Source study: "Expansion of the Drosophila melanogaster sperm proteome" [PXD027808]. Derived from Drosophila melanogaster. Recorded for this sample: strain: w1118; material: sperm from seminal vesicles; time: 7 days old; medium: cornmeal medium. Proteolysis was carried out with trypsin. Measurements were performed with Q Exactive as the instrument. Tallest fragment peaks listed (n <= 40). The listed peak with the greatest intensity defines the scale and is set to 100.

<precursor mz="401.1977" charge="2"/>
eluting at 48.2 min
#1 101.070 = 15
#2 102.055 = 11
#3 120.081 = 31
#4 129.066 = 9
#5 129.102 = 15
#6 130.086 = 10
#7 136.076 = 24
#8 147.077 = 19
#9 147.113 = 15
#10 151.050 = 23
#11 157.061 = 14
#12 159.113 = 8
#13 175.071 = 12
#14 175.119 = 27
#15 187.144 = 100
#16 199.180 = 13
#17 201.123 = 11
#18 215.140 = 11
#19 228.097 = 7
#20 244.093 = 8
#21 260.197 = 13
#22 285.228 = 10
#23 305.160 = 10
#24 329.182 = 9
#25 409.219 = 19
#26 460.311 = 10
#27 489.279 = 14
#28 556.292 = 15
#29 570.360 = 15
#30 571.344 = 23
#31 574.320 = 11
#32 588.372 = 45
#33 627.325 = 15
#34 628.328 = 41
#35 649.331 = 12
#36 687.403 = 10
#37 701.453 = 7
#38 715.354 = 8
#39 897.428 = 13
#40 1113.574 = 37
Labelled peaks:
imm. F	120.081
a2	147.077
b2-H2O	157.061
b2	175.071
y1	175.119
b3-H2O	228.097
y2-NH3	305.160
y3	409.219
y4	556.292
y5	627.325
Shortlist:
- SSAFSFR (98%)
PTMs: none
Calculated monoisotopic mass: 800.3817 Da
Error: -1.1 ppm
Matched intensity: 24%
Bonds covered: 4 of 6
Precursor neutral mass: 800.381 Da
Order taken from the database: S5-F6